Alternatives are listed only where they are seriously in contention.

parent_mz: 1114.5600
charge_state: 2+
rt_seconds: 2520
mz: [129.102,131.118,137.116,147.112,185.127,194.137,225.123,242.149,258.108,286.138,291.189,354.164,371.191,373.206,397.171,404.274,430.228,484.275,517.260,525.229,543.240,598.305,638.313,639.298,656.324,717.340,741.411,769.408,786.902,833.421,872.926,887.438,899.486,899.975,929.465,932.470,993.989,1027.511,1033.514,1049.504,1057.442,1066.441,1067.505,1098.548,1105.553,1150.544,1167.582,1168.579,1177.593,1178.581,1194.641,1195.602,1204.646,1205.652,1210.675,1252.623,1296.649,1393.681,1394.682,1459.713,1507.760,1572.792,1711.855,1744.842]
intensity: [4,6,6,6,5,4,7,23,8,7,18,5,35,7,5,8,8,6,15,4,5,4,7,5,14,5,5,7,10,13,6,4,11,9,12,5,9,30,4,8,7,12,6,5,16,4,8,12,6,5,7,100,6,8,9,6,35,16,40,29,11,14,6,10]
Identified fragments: y12 = 1195.60 | y13 = 1296.65 | b3 = 371.19 | y10 = 1027.51 | y14 = 1459.71 | b2 = 242.15 | precursor-H2O++ = 1105.55 | y5 = 517.26 | y15 = 1572.79 | b6 = 656.32 | y18++ = 929.47 | y17 = 1744.84 | y15++ = 786.90 | y19++ = 993.99 | y20-NH3++ = 1049.50 | internal QE = 258.11 | y4 = 430.23 | internal LGD = 286.14 | b6-H2O = 638.31 | b2-NH3 = 225.12 | y3 = 373.21 | b7 = 769.41 | y1 = 147.11 | y17++ = 872.93 | y12-H2O = 1177.59 | b16 = 1711.86 | b4 = 484.28 | y11 = 1098.55 | b6-NH3 = 639.30 | b3-NH3 = 354.16 | y12-NH3 = 1178.58 | b8 = 932.47 | y7 = 717.34 | a7 = 741.41 | y1-H2O = 129.10 | b9 = 1033.51 | y12++ = 598.31
First choice: IQELGDLYTPAPGRAESGPEK
Probability correct: 99%
Other candidates: nothing close
Molecular formula: C97H154N26O34
Monoisotopic mass: 2227.1121 Da
Backbone bonds with an ion: 14 of 20
Protein match: PIH1 domain-containing protein 1 (PIH1D1, Q9NWS0)
Residues: 187-207
Species: Homo sapiens
Precursor neutral mass: 2227.105 Da
Residues the ladder does not order: I1-Q2, G5-D6, P12-R14, A15-E16, P19-E20

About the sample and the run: The analysed material came from Homo sapiens. Conditions of this sample: strain: HEK293; material: cells; extract: total proteome; method: SILAC labelling; fraction: 06. Enzyme used for proteolysis: trypsin. For these spectra the fragmentation method was HCD.